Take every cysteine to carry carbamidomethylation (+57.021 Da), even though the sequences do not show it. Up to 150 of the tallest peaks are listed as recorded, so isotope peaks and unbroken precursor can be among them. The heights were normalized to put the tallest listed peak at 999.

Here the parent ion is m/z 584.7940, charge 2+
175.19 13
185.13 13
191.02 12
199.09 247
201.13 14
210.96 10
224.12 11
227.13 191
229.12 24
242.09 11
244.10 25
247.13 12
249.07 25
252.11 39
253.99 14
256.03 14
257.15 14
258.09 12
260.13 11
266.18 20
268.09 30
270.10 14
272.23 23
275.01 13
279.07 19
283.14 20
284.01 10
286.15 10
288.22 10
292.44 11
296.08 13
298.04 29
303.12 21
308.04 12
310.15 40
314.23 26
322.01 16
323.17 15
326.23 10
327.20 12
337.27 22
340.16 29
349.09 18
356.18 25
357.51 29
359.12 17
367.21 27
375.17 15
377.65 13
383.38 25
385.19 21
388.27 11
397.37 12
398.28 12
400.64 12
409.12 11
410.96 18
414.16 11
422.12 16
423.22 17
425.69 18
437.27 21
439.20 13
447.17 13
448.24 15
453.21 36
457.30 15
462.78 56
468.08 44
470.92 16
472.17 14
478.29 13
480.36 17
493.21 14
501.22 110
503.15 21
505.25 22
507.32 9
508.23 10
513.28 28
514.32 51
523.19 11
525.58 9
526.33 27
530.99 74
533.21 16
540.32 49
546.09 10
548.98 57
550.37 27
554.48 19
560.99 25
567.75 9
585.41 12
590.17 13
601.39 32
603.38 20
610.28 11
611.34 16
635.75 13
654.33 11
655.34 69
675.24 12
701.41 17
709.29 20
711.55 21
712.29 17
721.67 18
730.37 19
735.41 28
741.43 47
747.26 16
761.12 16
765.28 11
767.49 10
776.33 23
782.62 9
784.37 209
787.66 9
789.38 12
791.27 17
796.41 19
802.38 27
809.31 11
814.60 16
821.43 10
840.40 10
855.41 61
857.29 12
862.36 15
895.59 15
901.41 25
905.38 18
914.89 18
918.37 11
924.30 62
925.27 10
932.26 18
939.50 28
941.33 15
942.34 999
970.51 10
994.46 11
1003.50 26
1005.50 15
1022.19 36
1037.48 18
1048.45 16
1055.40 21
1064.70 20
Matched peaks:
942.34,y8
199.09,a2
784.37,y6
227.13,b2
655.34,y5
855.41,y7
514.32,b5
540.32,y4
310.15,y2
601.39,a6
367.21,b4-H2O
314.23,b3
385.19,b4
Best candidate: ILSAEDETYK (prob. 99%)
Modifications: none | Molecular formula: C51H81N11O20 | Theoretical neutral mass: 1167.5659 Da | Backbone bonds with an ion: 6 of 9 | Order not shown by the fragments: E7-T8, Y9-K10

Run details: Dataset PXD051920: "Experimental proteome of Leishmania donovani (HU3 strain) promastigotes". Species sampled: Leishmania donovani. Sample details: strain: HU3; material: promastigote cells; time: mid-logarithmic growth phase; medium: RPMI with 10% fetal bovine serum and hemin. Protein cleavage by trypsin. Acquired on LTQ Orbitrap Velos. Fragment tolerance: 0.5 m/z.